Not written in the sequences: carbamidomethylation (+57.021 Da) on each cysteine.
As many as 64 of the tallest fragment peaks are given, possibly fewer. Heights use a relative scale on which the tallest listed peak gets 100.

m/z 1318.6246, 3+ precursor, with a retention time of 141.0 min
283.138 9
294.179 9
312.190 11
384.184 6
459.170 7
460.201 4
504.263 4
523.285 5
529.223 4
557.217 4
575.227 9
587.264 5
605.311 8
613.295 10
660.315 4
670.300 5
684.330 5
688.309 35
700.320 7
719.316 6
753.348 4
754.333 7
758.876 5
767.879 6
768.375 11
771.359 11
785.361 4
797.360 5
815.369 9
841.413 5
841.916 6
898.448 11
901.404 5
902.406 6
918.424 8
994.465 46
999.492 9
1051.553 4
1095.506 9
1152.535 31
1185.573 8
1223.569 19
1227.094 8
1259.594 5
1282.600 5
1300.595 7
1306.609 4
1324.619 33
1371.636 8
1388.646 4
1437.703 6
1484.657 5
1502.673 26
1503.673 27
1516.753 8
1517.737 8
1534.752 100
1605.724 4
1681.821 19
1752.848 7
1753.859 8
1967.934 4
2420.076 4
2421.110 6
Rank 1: TKDDDIPLTWDAMPANTTSQAFPITAGTPEYTEVEK (confidence 99%)
Modified residues: none | Molecular formula: C174H265N41O62S | Precursor error: -1.1 ppm | Share of listed intensity explained: 84% | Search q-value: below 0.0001 | Protein: Poly [ADP-ribose] polymerase (parp14rs1, A0A671W0L9) | Organism: Sparus aurata | Measured neutral mass: 3952.852 Da
Peak assignments: 283.138 PAN internal | 294.179 PLT-H2O internal | 312.190 PLT internal | 384.184 b7-H2O++ | 459.170 DDDI internal | 460.201 b4+ | 504.263 y4+ | 557.217 b5-H2O+ | 575.227 b5+ | 605.311 y5+ | 613.295 PLTWD internal | 660.315 a6+ | 670.300 b6-H2O+ | 684.330 PLTWDA internal | 688.309 b6+ | 719.316 PEYTEV internal | 758.876 y14-H2O++ | 767.879 y14++ | 768.375 y6+ | 785.361 b7+ | 841.413 y15++ | 841.916 y15++ isotope | 898.448 b8+ | 994.465 y8+ | 999.492 b9+ | 1095.506 y9+ | 1152.535 y10+ | 1185.573 b10+ | 1223.569 y11+ | 1300.595 b11+ | 1306.609 y12-H2O+ | 1324.619 y12+ | 1371.636 b12+ | 1437.703 y13+ | 1484.657 b13-H2O+ | 1502.673 b13+ | 1503.673 b13+ isotope | 1516.753 y14-H2O+ | 1517.737 y14-NH3+ | 1534.752 y14+ | 1681.821 y15+ | 1752.848 y16+ | 1753.859 y16+ isotope | 1967.934 y18+ | 2420.076 b22+

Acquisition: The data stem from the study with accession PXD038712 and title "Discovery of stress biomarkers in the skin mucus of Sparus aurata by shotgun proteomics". The biological source of the sample is Sparus aurata. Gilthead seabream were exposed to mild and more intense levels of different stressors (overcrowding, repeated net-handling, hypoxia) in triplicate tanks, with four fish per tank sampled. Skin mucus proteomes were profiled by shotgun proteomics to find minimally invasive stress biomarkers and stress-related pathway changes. Proteolysis: trypsin. Instrument for these spectra: Q Exactive.